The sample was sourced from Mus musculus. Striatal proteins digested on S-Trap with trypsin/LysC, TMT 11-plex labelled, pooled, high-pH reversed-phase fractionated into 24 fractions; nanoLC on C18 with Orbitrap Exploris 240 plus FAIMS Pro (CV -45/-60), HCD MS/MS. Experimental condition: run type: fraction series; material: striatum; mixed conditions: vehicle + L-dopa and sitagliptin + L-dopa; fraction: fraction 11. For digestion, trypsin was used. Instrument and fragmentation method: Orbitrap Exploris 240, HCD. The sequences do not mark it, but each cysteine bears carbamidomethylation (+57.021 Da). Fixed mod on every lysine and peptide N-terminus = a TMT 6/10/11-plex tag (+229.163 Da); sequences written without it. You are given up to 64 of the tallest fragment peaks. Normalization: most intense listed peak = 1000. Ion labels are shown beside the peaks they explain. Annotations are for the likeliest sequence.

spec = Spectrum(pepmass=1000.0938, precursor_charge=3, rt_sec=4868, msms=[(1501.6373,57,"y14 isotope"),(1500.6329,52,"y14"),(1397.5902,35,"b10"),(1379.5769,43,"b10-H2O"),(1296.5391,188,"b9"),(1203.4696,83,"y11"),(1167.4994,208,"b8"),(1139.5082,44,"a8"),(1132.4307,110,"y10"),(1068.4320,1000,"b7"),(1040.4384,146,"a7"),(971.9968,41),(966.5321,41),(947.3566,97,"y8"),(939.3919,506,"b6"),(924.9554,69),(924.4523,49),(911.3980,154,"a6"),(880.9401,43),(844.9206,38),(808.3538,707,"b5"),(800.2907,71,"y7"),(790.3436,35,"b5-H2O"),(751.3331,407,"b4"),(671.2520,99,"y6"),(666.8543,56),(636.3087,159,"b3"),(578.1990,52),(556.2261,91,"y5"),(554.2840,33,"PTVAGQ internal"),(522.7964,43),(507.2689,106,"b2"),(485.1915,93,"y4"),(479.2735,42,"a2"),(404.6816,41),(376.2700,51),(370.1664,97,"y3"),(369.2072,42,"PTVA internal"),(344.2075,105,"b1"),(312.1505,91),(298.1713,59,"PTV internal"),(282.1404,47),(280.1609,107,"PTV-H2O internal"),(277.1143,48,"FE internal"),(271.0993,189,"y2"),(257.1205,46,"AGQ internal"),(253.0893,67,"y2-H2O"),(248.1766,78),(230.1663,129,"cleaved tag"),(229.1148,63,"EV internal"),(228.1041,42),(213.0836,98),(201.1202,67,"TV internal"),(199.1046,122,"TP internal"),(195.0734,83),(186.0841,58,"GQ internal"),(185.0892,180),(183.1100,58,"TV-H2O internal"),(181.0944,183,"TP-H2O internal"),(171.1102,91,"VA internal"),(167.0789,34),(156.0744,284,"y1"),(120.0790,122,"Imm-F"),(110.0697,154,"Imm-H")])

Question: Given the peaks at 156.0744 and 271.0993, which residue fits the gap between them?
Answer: The gap comes to 115.0249. The residue that fits is aspartate (D), residue mass 115.0269.

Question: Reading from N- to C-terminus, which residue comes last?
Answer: H, histidine.

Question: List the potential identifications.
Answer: NYEDGMEVETTPTVAGQFEDADVDH
Certainty: confident